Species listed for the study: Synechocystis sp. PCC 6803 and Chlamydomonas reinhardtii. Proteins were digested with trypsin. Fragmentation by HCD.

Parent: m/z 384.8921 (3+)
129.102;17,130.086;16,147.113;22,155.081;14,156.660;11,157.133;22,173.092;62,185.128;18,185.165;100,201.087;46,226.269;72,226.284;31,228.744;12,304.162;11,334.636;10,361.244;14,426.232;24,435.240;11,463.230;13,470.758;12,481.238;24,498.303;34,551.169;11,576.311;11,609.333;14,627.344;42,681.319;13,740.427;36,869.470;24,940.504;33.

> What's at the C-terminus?
The residue is lysine (K).

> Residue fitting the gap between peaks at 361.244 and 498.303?
The observed gap, 137.059, agrees with the residue mass of histidine (H), 137.059.

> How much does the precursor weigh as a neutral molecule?
With 1.00728 as the proton mass, (m/z − 1.00728) × 3 = 1151.654 Da.

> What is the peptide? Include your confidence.
VIAEIEHTLK (confidence 0.99)

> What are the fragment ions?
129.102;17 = y1-H2O,130.086;16 = y1-NH3,147.113;22 = y1,155.081;14 = unassigned,156.660;11 = unassigned,157.133;22 = int(IA-CO),173.092;62 = int(AE-CO),185.128;18 = int(IA),185.165;100 = a2,201.087;46 = int(AE),226.269;72 = unassigned,226.284;31 = unassigned,228.744;12 = unassigned,304.162;11 = unassigned,334.636;10 = unassigned,361.244;14 = y3,426.232;24 = y7-H2O 2+,435.240;11 = y7 2+,463.230;13 = unassigned,470.758;12 = y8 2+,481.238;24 = int(IEHT),498.303;34 = y4,551.169;11 = unassigned,576.311;11 = unassigned,609.333;14 = y5-H2O,627.344;42 = y5,681.319;13 = unassigned,740.427;36 = y6,869.470;24 = y7,940.504;33 = y8.

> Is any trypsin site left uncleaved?
Count: 0.

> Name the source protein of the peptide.
H(+)-exporting diphosphatase (CHLRE_09g394436v5, A8J0B0, Chlamydomonas reinhardtii), residues 335 to 344 (other genes whose proteins hold it: 1).

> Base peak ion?
At m/z 185.165: a2, corresponding to the first 2 residues (VI), charge 1+, minus CO.

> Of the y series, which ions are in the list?
y1, y3, y4, y5, y6, y7 and y8.